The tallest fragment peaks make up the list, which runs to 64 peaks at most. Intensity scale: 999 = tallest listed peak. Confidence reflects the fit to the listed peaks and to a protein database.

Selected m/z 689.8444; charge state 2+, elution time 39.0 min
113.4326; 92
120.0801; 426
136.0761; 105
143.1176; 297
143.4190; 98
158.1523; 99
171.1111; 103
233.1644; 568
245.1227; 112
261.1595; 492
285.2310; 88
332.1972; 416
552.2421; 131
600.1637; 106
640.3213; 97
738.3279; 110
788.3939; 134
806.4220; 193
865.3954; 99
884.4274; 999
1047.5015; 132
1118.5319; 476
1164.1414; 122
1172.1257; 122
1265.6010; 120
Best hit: IFAYPFSGYWK
Confidence: almost certain
Modified residues: none
Chemical formula: C72H91N13O15
Matched intensity: 69%
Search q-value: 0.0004
Protein: Glucose-1-phosphate adenylyltransferase (glgC, A0A4P9C7X1)
Observed mass: 1377.674 Da
Explained peaks: 884.4274 y7+, 233.1644 a2+, 261.1595 b2+, 1118.5319 y9+, 120.0801 immonium F, 332.1972 b3+, 1047.5015 y8+, 552.2421 int. PFSGY, 1265.6010 y10+, 738.3279 int. PFSGYW, 136.0761 immonium Y

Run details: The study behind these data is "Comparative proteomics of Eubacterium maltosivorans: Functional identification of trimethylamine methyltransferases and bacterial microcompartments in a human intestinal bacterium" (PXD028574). The biological source of the sample is Eubacterium maltosivorans. Experimental condition: material: cells; medium: basal medium with 2.5 g/L peptone and 2.5 g/L yeast extract; treatment: betaine; dose: 20 mM; time: late exponential phase. For digestion, trypsin was used. The fragmentation method was HCD, and the measurements were made on Orbitrap Exploris 480.